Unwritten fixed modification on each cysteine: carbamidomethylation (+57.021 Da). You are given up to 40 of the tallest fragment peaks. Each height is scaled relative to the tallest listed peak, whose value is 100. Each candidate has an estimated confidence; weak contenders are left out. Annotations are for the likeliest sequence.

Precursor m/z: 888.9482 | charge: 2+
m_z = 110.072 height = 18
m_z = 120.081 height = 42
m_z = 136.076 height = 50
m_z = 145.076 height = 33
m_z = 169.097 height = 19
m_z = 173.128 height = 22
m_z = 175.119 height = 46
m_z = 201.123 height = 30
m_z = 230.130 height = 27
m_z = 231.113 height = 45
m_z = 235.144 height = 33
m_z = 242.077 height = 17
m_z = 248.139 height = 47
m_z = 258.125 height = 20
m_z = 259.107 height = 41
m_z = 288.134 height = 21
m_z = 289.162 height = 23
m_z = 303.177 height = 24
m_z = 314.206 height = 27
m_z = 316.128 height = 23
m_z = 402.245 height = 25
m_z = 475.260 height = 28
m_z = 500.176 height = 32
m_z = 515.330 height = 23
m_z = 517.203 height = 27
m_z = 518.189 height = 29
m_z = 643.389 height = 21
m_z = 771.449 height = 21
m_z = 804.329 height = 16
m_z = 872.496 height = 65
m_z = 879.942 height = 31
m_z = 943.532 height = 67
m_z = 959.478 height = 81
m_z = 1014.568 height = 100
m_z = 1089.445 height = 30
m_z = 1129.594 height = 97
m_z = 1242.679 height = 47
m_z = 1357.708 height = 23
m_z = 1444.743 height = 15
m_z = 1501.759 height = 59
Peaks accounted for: 120.081 -> imm(F), 175.119 -> y1, 248.139 -> a2, 258.125 -> b2-H2O, 259.107 -> b2-NH3, 289.162 -> y2, 316.128 -> b3-NH3, 402.245 -> y3, 515.330 -> y4, 517.203 -> b5-H2O, 518.189 -> b5-NH3, 643.389 -> y5, 771.449 -> y6, 872.496 -> y7, 879.942 -> parent-H2O^2, 943.532 -> y8, 1014.568 -> y9, 1129.594 -> y10, 1242.679 -> y11, 1357.708 -> y12, 1444.743 -> y13, 1501.759 -> y14
Top hit: QFGSDLDAATQQLLNR (very high)
PTMs: none | Error: +0.9 ppm | Share of listed intensity explained: 62% | Bond coverage: 14 of 15 | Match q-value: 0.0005 | Measured neutral mass: 1775.882 Da | Termini: one end was not made by the enzyme | Order taken from the database: Q1-F2

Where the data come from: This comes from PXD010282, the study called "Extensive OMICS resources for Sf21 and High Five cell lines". Organisms in this study: Spodoptera frugiperda and Trichoplusia ni. The sample: strain: Sf21; material: cells; extract: tryptic peptides, high pH reversed-phase prefractionated; method: MaxQuant Andromeda peak list, HCD FTMS. Digested with trypsin. Note that fragments of known charge are reported as if singly charged.